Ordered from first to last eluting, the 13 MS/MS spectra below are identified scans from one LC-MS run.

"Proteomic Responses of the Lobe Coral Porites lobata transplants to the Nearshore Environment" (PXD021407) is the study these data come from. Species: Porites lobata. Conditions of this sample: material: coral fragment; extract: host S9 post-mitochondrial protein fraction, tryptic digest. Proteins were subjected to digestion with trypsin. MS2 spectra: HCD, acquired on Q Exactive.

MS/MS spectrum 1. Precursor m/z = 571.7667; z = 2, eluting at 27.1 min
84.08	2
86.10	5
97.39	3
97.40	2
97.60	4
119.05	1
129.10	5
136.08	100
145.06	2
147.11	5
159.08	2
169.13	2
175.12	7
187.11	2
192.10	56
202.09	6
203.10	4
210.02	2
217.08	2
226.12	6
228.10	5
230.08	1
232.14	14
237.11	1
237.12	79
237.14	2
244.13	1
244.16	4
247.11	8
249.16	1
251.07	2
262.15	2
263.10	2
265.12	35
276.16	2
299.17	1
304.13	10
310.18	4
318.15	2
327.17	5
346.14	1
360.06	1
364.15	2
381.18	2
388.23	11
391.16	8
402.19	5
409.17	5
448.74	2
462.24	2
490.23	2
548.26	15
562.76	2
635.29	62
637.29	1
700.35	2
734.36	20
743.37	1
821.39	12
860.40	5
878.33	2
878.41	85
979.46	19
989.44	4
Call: YTGSVSC(+57.02)GVGR [almost certain, 99%]
Chemical formula: C46H75N15O17S
Calculated monoisotopic mass: 1141.5186 Da
Observed mass: 1141.519 Da
Peak labels: imm Y 136.08; GS internal 145.06; TG internal 159.08; y1 175.12; SV internal 187.11; GSV-H2O internal 226.12; y2 232.14; a2 237.12; GSV internal 244.13; b2-H2O 247.11; b2 265.12; b3-H2O 304.13; y6²⁺ 318.15; a4 381.18; y4 388.23; b4-H2O 391.16; y8-H2O²⁺ 402.19; b4 409.17; y10²⁺ 490.23; y5 548.26; precursor-H2O²⁺ 562.76; y6 635.29; y7 734.36; y8 821.39; y9-H2O 860.40; y9 878.41; y10 979.46

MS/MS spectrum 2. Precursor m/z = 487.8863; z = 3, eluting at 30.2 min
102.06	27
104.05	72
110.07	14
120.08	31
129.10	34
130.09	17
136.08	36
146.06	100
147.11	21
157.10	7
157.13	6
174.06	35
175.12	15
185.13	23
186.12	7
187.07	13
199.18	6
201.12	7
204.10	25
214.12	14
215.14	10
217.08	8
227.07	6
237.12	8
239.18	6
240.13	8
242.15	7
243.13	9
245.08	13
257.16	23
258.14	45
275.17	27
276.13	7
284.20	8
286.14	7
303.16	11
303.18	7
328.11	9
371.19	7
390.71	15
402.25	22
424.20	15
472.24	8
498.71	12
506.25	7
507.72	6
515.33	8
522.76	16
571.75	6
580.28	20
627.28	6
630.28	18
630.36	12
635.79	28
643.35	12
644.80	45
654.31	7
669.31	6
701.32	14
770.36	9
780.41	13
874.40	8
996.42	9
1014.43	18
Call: (+42.01)-MEDTYHRPDQK [almost certain, 99%]
Chemical formula: C61H92N18O22S
Calculated monoisotopic mass: 1460.6354 Da
Observed mass: 1460.637 Da
Peak labels: imm E 102.06; imm M 104.05; imm H 110.07; y1-H2O 129.10; y1-NH3 130.09; imm Y 136.08; a1 146.06; y1 147.11; b1 174.06; DT internal 217.08; ED-H2O internal 227.07; ED internal 245.08; y2-H2O 257.16; y2-NH3 258.14; y2 275.17; y6²⁺ 390.71; y7²⁺ 472.24; HRPD internal 506.25; y8²⁺ 522.76; y9²⁺ 580.28; y10-H2O²⁺ 635.79; y5 643.35; y10²⁺ 644.80; y6 780.41

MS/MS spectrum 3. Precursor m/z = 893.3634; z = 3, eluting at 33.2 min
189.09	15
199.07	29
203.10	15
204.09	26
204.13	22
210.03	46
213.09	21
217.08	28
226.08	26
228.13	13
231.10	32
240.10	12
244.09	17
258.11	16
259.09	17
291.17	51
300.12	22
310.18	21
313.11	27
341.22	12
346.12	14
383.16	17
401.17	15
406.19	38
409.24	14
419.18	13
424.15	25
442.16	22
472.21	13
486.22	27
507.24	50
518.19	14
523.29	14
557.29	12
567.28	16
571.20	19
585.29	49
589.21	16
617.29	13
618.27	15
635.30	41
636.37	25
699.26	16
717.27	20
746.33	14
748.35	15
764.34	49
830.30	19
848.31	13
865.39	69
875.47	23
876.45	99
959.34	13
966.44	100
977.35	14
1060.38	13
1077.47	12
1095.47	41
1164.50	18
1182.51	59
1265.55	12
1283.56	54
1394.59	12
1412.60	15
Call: ENSEEQMETSTETSETTEQTDSGK [almost certain, 99%]
Chemical formula: C102H164N28O54S
Calculated monoisotopic mass: 2677.0668 Da
Observed mass: 2677.068 Da
Peak labels: TS internal 189.09; SE-H2O internal 199.07; TT internal 203.10; y2 204.13; ET-H2O internal 213.09; SE internal 217.08; b2-H2O 226.08; ET internal 231.10; EQ-H2O internal 240.10; b2 244.09; EQ internal 258.11; EE internal 259.09; y3 291.17; b3-H2O 313.11; SEE internal 346.12; y4 406.19; ETST internal 419.18; b4-H2O 442.16; y5 507.24; EEQM internal 518.19; b5-H2O 571.20; b5 589.21; y6-H2O 617.29; y6-NH3 618.27; y6 635.30; b6-H2O 699.26; b6 717.27; y7-H2O 746.33; y7 764.34; b7-H2O 830.30; b7 848.31; y8 865.39; b8-H2O 959.34; y9 966.44; b8 977.35; b9-H2O 1060.38; y10-H2O 1077.47; y10 1095.47; y11-H2O 1164.50; y11 1182.51; y12-H2O 1265.55; y12 1283.56; y13-H2O 1394.59; y13 1412.60

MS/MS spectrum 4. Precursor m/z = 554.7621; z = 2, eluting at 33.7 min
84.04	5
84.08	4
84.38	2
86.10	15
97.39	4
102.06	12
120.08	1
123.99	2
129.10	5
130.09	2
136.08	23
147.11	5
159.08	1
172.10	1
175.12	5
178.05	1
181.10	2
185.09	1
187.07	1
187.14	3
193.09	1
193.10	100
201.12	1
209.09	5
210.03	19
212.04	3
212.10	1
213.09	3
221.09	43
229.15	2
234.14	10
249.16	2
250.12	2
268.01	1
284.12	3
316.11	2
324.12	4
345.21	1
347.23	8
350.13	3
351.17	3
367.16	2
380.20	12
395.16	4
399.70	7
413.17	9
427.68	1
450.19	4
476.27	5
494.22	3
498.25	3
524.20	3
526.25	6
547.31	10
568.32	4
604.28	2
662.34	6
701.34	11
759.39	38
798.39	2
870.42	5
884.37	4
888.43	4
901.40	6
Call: GYEPDAEISK [almost certain, 99%]
Chemical formula: C48H73N11O19
Calculated monoisotopic mass: 1107.5084 Da
Observed mass: 1107.510 Da
Peak labels: imm E-H2O 84.04; imm K-NH3 84.08; imm L/I 86.10; imm E 102.06; y1-H2O 129.10; y1-NH3 130.09; imm Y 136.08; y1 147.11; DA-CO internal 159.08; PD-CO internal 185.09; DA internal 187.07; a2 193.10; IS internal 201.12; PD internal 213.09; b2 221.09; y2 234.14; PDA internal 284.12; DAE internal 316.11; y3 347.23; b3 350.13; y7²⁺ 380.20; EPDA internal 413.17; y4 476.27; y9²⁺ 526.25; y5 547.31; y6 662.34; y7 759.39; y8-H2O 870.42; y8 888.43

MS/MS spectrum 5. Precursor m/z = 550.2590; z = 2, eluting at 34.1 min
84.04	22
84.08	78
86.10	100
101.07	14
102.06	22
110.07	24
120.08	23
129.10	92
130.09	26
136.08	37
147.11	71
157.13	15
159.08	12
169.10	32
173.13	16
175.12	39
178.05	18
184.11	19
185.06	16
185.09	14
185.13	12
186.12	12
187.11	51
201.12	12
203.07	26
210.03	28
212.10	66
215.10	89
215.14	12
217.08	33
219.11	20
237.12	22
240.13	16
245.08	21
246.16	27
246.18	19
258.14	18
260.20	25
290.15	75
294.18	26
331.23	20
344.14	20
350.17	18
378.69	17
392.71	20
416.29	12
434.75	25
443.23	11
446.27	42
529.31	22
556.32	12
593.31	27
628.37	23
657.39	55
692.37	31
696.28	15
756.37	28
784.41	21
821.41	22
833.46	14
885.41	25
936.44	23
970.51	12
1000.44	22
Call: VDEYM(+15.99)SIAR [almost certain, 99%]
Chemical formula: C46H74N12O17S
Calculated monoisotopic mass: 1098.5016 Da
Observed mass: 1098.503 Da
Peak labels: imm E-H2O 84.04; imm L/I 86.10; imm E 102.06; imm Y 136.08; y1 175.12; a2 187.11; b2 215.10; y2 246.16; b3 344.14; y6²⁺ 378.69; y4 446.27; y5-CH4SO 529.31; y5 593.31; y6-CH4SO 692.37; y6 756.37; y7-CH4SO 821.41; y7 885.41; y8-CH4SO 936.44; y8 1000.44

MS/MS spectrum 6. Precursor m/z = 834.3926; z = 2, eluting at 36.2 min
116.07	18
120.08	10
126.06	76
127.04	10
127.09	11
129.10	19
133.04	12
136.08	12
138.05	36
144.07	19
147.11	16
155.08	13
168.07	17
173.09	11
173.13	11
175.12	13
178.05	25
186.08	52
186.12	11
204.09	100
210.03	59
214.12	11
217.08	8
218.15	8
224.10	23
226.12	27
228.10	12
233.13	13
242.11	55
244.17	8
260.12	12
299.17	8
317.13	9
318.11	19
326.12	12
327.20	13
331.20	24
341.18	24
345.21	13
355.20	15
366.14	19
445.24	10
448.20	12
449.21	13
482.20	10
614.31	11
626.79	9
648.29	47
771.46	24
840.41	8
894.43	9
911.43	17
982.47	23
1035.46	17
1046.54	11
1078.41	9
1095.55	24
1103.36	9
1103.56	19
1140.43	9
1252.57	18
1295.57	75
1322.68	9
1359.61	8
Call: ATSLPYSEQESQEAK [highly likely, 90%]
Chemical formula: C70H110N18O29
Calculated monoisotopic mass: 1666.7686 Da
Observed mass: 1666.771 Da
Peak labels: y1-H2O 129.10; imm Y 136.08; y1 147.11; b2-H2O 155.08; b2 173.09; y2 218.15; b3-H2O 242.11; b3 260.12; b4-H2O 355.20; y11²⁺ 648.29; y9 1035.46; y11 1295.57

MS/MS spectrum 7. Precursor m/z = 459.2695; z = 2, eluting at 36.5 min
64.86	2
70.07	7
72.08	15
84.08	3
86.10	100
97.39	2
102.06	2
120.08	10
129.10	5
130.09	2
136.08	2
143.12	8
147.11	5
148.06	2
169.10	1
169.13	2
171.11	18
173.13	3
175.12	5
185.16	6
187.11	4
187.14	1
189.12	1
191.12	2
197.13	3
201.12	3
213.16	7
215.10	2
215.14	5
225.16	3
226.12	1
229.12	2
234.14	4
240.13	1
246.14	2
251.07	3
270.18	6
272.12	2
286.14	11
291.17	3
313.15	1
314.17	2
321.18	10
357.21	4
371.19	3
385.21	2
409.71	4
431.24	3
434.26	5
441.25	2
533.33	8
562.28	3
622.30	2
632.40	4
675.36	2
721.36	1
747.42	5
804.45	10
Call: LGDVVISSK [almost certain, 98%]
Chemical formula: C40H72N10O14
Calculated monoisotopic mass: 916.5229 Da
Observed mass: 916.524 Da
Peak labels: imm V 72.08; imm K-NH3 84.08; imm L/I 86.10; y1-H2O 129.10; y1-NH3 130.09; a2 143.12; y1 147.11; b2 171.11; IS-CO internal 173.13; VI-CO internal 185.16; DV-CO internal 187.11; IS internal 201.12; VI internal 213.16; DV internal 215.10; y2 234.14; GDV internal 272.12; b3 286.14; DVV internal 314.17; y3 321.18; a4 357.21; GDVV internal 371.19; b4 385.21; y4 434.26; y5 533.33; y6 632.40; y7 747.42; y8 804.45

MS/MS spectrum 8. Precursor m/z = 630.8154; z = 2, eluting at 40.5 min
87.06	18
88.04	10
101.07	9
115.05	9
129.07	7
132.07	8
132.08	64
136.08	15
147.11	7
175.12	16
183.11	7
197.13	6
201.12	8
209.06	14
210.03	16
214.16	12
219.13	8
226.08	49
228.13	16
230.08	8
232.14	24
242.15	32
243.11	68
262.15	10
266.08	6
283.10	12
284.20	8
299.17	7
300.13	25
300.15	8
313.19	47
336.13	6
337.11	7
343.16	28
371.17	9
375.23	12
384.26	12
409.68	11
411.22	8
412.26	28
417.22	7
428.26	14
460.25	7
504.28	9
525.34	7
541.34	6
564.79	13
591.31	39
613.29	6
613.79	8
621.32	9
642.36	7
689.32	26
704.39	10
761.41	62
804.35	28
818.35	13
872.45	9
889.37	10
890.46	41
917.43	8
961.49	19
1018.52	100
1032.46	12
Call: NQGAEGLSELSR [almost certain, 99%]
Chemical formula: C50H85N17O21
Calculated monoisotopic mass: 1259.6106 Da
Observed mass: 1259.616 Da
Peak labels: a1 87.06; imm Q 101.07; GA internal 129.07; y1 175.12; LS-H2O internal 183.11; LS internal 201.12; b2-NH3 226.08; b2 243.11; y2 262.15; b3-NH3 283.10; b3 300.13; EGL internal 300.15; b4 371.17; y3 375.23; y4 504.28; y11-H2O²⁺ 564.79; y5 591.31; y6 704.39; y7 761.41; y8-H2O 872.45; y8 890.46; y9 961.49; y10 1018.52

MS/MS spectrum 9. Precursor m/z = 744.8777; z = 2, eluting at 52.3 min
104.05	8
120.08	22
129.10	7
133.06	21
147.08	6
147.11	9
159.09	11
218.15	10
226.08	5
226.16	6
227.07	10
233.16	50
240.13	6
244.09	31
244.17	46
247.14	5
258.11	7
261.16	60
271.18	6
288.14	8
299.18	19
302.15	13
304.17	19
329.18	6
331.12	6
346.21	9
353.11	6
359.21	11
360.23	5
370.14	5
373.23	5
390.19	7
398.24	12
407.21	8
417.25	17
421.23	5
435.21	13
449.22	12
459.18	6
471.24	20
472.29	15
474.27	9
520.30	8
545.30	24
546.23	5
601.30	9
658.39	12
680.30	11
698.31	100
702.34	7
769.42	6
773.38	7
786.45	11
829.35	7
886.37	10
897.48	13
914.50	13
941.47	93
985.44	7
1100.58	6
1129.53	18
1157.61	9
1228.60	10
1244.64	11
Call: IFVGMPAATGGAGDPK [almost certain, 99%]
Chemical formula: C66H105N17O20S
Calculated monoisotopic mass: 1487.7442 Da
Observed mass: 1487.741 Da
Peak labels: imm M 104.05; imm F 120.08; y1-H2O 129.10; y1 147.11; y2-H2O 226.16; a2 233.16; PAA internal 240.13; AGD internal 244.09; y2 244.17; FV internal 247.14; b2 261.16; VGM internal 288.14; FVG internal 304.17; b3 360.23; b4 417.25; FVGM internal 435.21; y11²⁺ 471.24; y7 601.30; y8 702.34; y9 773.38; y11 941.47; y13 1129.53; y14 1228.60

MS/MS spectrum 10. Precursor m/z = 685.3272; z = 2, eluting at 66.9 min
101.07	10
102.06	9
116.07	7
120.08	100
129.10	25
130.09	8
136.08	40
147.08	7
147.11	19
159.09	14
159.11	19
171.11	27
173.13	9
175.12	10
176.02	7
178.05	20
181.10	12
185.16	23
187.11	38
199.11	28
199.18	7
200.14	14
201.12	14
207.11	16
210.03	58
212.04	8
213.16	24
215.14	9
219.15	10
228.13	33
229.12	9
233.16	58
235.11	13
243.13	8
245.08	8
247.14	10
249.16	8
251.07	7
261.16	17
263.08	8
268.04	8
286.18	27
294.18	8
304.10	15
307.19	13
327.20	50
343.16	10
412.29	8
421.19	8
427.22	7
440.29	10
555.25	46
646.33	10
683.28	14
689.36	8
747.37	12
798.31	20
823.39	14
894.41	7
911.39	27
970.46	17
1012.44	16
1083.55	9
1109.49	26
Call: FLPTLDFDC(+57.02)NK [almost certain, 99%]
Chemical formula: C62H92N14O19S
Calculated monoisotopic mass: 1368.6384 Da
Observed mass: 1368.640 Da
Peak labels: imm F 120.08; y1-H2O 129.10; y1-NH3 130.09; y1 147.11; a2 233.16; b2 261.16; y3 421.19; PTLD internal 427.22; y9²⁺ 555.25; y5 683.28; y6 798.31; y7 911.39; y8 1012.44; b9 1109.49

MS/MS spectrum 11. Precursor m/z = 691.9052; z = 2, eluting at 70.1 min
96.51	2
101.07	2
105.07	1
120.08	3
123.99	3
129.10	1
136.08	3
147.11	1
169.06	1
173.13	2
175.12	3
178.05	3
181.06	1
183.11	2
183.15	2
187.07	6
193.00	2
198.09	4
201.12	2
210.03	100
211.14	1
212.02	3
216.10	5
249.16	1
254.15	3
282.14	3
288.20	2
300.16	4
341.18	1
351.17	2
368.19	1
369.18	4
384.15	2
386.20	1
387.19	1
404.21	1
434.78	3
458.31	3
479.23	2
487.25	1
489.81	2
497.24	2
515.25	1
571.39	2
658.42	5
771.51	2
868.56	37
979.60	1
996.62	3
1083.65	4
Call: EGLSQPISLGILR [almost certain, 99%]
Chemical formula: C61H107N17O19
Calculated monoisotopic mass: 1381.7929 Da
Observed mass: 1381.796 Da
Peak labels: imm Q 101.07; b2-H2O 169.06; y1 175.12; b2 187.07; b3-H2O 282.14; y2 288.20; b3 300.16; b4-H2O 369.18; GLSQ internal 386.20; b4 387.19; y8²⁺ 434.78; y4 458.31; a5 487.25; y9-H2O²⁺ 489.81; b5-H2O 497.24; b5 515.25; y5 571.39; y6 658.42; y7 771.51; y8 868.56; y9-NH3 979.60; y9 996.62; y10 1083.65

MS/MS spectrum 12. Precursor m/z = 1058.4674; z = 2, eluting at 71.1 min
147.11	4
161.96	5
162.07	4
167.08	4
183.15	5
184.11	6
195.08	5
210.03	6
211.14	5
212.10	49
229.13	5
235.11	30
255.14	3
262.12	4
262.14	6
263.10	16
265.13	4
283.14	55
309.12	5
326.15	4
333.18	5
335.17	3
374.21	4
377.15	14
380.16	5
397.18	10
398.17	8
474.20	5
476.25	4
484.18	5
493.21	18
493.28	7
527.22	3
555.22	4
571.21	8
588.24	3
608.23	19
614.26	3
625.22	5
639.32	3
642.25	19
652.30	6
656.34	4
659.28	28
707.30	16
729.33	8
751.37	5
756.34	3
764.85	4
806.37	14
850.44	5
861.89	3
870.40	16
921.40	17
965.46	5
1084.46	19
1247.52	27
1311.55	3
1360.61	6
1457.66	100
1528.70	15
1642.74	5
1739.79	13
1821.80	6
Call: DFNPNAPIYYDVVDC(+57.02)ADK [almost certain, 99%]
Chemical formula: C94H134N22O32S
Calculated monoisotopic mass: 2114.9255 Da
Observed mass: 2114.920 Da
Peak labels: y1 147.11; PI-CO internal 183.15; NP-CO internal 184.11; PI internal 211.14; NP internal 212.10; a2 235.11; FN internal 262.12; y2 262.14; b2 263.10; PNA internal 283.14; NPN internal 326.15; y3 333.18; PIY internal 374.21; b3 377.15; NPNA internal 397.18; b4 474.20; y4 493.21; PNAPI internal 493.28; b5-NH3 571.21; b5 588.24; y5 608.23; b6-NH3 642.25; PIYYD internal 652.30; PNAPIY internal 656.34; b6 659.28; y6 707.30; y12²⁺ 729.33; PIYYDV internal 751.37; y13²⁺ 764.85; y7 806.37; y15-NH3²⁺ 861.89; y15²⁺ 870.40; y8 921.40; y9 1084.46; y10 1247.52; y11 1360.61; y12 1457.66; y13 1528.70; y14 1642.74; y15 1739.79

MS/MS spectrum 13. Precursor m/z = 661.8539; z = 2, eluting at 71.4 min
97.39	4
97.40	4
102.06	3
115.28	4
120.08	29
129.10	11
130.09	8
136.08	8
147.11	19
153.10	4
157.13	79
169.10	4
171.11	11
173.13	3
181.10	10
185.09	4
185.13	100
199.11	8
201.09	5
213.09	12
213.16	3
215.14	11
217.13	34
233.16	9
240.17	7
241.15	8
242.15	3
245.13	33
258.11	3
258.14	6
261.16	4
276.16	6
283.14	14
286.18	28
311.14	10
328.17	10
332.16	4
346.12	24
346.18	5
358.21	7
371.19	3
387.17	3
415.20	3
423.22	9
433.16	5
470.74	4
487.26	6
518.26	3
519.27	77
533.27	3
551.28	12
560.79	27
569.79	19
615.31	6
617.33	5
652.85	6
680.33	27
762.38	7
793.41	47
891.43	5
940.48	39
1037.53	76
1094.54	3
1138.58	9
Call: ALTPFIEQFEK [almost certain, 99%]
Chemical formula: C63H95N13O18
Calculated monoisotopic mass: 1321.6918 Da
Observed mass: 1321.693 Da
Peak labels: imm E 102.06; imm F 120.08; y1-H2O 129.10; y1-NH3 130.09; y1 147.11; a2 157.13; TP-CO internal 171.11; TP-H2O internal 181.10; b2 185.13; TP internal 199.11; LT internal 215.14; PF-CO internal 217.13; FI-CO internal 233.16; PF internal 245.13; EQ internal 258.11; y2-H2O 258.14; FI internal 261.16; y2 276.16; b3 286.18; TPF-H2O internal 328.17; TPF internal 346.18; PFI internal 358.21; IEQ internal 371.19; y3 423.22; y7²⁺ 470.74; PFIE internal 487.26; FIEQ internal 518.26; y8²⁺ 519.27; y4-H2O 533.27; y4 551.28; y9-H2O²⁺ 560.79; y9²⁺ 569.79; PFIEQ internal 615.31; y10-H2O²⁺ 617.33; precursor-H2O²⁺ 652.85; y5 680.33; PFIEQF internal 762.38; y6 793.41; y7 940.48; y8 1037.53; y9 1138.58